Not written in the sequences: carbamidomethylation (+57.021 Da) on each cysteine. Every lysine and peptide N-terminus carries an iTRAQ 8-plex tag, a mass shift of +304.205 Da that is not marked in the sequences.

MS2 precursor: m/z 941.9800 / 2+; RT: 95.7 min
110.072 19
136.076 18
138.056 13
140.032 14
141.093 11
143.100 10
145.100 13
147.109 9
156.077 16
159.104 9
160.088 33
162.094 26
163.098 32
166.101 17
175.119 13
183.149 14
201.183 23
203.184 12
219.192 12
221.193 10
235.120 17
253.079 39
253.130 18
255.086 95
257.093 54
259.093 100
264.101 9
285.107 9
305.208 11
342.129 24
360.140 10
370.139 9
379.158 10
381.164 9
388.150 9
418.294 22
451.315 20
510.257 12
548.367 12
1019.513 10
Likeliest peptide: QM[+15.9949]LDQTLLELNNM
Match confidence: uncertain, 45%
Interpreted peaks: y2 at 264.101, b6-18 at 1019.513

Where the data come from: The origin of the sample is Homo sapiens. The proteins had been digested by trypsin. Acquisition was done on Q Exactive.